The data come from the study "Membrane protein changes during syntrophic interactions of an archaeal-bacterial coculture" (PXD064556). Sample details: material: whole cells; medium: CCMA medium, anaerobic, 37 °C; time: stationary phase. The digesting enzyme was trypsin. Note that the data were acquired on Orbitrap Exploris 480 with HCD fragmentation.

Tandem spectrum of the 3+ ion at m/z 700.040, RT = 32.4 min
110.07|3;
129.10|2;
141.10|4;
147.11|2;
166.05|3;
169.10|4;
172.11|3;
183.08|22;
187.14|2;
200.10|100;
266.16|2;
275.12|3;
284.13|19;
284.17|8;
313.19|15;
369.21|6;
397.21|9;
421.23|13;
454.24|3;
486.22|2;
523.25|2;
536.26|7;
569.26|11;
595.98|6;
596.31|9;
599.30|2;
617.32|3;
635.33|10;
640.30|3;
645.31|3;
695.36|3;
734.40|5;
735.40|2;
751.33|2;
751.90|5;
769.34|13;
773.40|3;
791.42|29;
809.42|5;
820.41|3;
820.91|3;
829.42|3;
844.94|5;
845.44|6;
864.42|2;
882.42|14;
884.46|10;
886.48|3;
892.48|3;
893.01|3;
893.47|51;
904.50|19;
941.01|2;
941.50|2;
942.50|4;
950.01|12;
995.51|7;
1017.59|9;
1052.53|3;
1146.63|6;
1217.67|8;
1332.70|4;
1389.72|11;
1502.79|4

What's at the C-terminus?
Lysine, i.e. K.

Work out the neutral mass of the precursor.
(m/z − 1.00728) × 3 = 2097.098 Da.

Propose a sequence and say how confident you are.
AQLPADLGDAEILGVVDHHK, 99%

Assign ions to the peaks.
110.07	imm H
129.10	y1-H2O
141.10	int. PA-CO
147.11	y1
169.10	int. PA
172.11	a2
183.08	b2-NH3
200.10	b2
266.16	y2-H2O
275.12	int. HH
284.13	int. PAD
284.17	y2
313.19	b3
397.21	int. LPAD
421.23	y3
536.26	y4
569.26	int. PADLGD
595.98	y17+++
596.31	y17+++ iso1
617.32	y5-H2O
635.33	y5
695.36	y13++
734.40	y6
751.90	y14++
773.40	y7-H2O
791.42	y7
809.42	y15++
844.94	y16++
845.44	y16++ iso1
864.42	b9-NH3
884.46	y17-H2O++
886.48	y8-H2O
893.47	y17++
904.50	y8
941.01	y18-H2O++
941.50	y18-NH3++
950.01	y18++
1017.59	y9
1146.63	y10
1217.67	y11
1332.70	y12
1389.72	y13